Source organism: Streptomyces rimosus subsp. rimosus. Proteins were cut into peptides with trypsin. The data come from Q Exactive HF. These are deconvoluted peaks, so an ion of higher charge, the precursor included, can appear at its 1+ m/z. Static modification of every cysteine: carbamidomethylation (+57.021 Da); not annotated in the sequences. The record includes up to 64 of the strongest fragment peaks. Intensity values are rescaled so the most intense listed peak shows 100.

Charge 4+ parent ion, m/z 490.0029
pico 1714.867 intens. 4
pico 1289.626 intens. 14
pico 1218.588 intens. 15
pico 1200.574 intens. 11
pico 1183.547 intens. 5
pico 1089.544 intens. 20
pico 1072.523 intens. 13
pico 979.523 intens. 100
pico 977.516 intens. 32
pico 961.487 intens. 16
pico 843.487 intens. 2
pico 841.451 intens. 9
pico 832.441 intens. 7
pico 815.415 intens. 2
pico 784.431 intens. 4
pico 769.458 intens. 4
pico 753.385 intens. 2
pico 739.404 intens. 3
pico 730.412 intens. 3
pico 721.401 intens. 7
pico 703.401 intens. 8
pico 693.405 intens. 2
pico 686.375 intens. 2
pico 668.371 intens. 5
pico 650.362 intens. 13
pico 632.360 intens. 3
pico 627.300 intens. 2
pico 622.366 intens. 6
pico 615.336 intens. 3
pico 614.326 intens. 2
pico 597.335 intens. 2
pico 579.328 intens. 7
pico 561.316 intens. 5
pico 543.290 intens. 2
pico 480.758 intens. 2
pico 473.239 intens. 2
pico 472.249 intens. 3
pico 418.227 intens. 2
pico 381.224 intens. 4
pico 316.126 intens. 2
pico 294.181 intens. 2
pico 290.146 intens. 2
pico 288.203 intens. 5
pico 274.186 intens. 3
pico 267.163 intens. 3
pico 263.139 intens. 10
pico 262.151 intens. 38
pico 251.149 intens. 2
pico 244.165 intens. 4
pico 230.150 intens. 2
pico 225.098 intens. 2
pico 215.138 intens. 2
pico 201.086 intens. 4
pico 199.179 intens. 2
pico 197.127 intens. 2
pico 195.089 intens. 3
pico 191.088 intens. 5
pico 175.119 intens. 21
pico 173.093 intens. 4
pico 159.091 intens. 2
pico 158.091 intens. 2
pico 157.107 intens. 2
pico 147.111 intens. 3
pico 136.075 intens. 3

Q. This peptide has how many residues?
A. The peptide has 17 residues.

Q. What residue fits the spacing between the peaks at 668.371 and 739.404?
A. The two peaks differ by 71.033; this matches alanine (A), residue mass 71.037.

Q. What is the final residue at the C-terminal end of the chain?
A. Arginine, i.e. R.

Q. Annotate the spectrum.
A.
* 175.119 = y(1)
* 632.360 = y(5)
* 703.401 = y(6)
* 832.441 = y(7)
* 961.487 = y(8)
* 1089.544 = y(9)
* 1218.588 = y(10)
* 1289.626 = y(11)
* 1714.867 = y(15)
* 597.335 = b(5)
* 668.371 = b(6)
* 739.404 = b(7)
* 157.107 = y(1)-H2O
* 158.091 = y(1)-NH3
* 615.336 = y(5)-NH3
* 686.375 = y(6)-NH3
* 815.415 = y(7)-NH3
* 1072.523 = y(9)-NH3
* 1200.574 = y(10)-H2O
* 381.224 = b(3)-H2O
* 579.328 = b(5)-H2O
* 650.362 = b(6)-H2O
* 721.401 = b(7)-H2O
* 215.138 = a(2)

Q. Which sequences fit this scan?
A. EIRPTAAEQEEAGRFPR (very high, 99%)

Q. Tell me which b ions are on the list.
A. b5, b6 and b7.

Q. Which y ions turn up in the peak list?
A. y1, y5, y6, y7, y8, y9, y10, y11 and y15.

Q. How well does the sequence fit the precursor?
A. The calculated m/z equals 490.0026; accordingly, the error equals +0.6 ppm.

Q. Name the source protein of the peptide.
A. Acyl-CoA dehydrogenase (acdA1, A0ABY3YTN0), residues 32 to 48.